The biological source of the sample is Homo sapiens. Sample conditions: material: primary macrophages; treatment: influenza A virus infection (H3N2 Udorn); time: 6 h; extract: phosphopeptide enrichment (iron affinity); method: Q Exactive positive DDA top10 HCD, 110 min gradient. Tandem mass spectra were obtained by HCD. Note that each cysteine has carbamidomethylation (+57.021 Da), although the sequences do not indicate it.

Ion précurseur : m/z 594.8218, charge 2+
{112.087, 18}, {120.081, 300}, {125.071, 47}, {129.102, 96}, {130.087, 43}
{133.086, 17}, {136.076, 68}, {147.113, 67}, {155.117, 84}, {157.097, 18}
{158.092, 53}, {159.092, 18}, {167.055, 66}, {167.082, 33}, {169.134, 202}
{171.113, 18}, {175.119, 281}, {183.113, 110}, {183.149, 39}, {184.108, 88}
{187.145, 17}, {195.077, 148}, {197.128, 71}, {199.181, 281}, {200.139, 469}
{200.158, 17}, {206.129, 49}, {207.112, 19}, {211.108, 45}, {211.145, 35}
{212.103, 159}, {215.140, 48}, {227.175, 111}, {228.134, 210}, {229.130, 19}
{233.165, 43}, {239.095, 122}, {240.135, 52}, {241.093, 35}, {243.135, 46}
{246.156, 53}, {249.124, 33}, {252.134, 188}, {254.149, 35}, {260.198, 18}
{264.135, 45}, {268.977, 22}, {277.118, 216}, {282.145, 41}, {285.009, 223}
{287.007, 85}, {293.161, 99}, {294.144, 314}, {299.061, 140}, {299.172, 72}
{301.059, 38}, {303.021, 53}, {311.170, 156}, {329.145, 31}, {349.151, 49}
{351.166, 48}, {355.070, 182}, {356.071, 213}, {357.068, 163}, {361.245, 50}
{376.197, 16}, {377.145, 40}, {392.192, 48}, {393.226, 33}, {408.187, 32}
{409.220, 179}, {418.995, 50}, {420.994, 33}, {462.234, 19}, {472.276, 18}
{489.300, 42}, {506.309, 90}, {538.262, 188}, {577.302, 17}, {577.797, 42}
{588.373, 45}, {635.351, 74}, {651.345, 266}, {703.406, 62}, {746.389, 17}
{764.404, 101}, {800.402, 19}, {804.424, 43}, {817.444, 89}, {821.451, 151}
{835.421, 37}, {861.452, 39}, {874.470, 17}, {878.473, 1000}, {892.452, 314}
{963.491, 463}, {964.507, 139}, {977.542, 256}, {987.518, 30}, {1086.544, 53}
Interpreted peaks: imm. R-17 = 112.087; imm. Y = 136.076; y1-17 = 158.092; y1 = 175.119; a2 = 184.108; b2-17 = 195.077; b2 = 212.103; internal GGL = 228.134; y2-17 = 229.130; y2 = 246.156; internal PVG = 254.149; b3-18 = 293.161; b3-17 = 294.144; b3 = 311.170; b4-17 = 351.166; y3-17 = 392.192; b5-17 = 408.187; y3 = 409.220; y4 = 538.262; y5 = 651.345; y7-17 = 804.424; y7 = 821.451; y8-17 = 861.452; y8 = 878.473; y9 = 977.542
Rank 1: NPVGGLLEYAR, probability 99%
Mods: none | Formula: C53H85N15O16 | Theoretical neutral mass: 1187.6299 Da | Mass error: -0.7 ppm | Cleavages seen: 8 of 10 | From protein: Double-stranded RNA-specific adenosine deaminase (ADAR, P55265)